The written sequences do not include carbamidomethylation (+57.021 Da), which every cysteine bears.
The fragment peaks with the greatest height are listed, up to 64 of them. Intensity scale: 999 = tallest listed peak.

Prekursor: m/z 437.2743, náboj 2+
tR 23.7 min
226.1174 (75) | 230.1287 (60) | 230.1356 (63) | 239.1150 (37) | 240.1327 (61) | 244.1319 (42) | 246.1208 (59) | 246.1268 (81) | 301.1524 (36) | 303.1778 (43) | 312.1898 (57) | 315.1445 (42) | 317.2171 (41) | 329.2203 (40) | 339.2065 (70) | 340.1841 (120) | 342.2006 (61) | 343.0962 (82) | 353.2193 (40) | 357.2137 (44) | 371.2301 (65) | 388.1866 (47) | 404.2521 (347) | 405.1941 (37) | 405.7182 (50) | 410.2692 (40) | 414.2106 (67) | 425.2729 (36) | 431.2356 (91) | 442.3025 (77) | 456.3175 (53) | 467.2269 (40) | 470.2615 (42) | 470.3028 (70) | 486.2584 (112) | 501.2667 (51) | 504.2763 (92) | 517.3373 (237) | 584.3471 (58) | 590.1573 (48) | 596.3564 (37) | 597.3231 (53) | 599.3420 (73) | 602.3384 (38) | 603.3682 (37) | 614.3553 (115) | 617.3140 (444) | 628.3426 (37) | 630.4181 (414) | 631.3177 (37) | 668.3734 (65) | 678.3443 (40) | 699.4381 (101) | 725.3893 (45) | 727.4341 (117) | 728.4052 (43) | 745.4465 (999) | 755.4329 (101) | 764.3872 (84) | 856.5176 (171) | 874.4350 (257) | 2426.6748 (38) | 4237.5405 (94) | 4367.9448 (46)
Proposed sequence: KDLISGLK
Chance of being right: 0.90
Also possible: KDLLSGLK (0.10)
Elemental formula: C39H72N10O12
Calculated monoisotopic mass: 872.5331 Da
Mass error: +1.1 ppm
Order not shown by the fragments: none
Identified fragments under the best match: 745.4465 y7 | 630.4181 y6 | 404.2521 y4 | 517.3373 y5 | 340.1841 b3-NH3 | 727.4341 b7 | 614.3553 b6 | 699.4381 a7 | 442.3025 a4 | 226.1174 b2-H2O | 339.2065 b3-H2O | 470.3028 b4 | 371.2301 int. LISG | 342.2006 int. DLI | 597.3231 b6-NH3 | 357.2137 b3 | 728.4052 y7-NH3 | 244.1319 b2 | 317.2171 y3 | 329.2203 a3

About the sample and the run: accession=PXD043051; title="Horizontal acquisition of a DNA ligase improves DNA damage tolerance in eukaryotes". The sample derives from Adineta vaga. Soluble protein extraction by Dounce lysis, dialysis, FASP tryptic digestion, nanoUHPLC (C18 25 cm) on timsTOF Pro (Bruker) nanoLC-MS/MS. Conditions of this sample: material: whole animal soluble protein extract. Proteins were cut into peptides with trypsin. Acquisition was done on timsTOF Pro.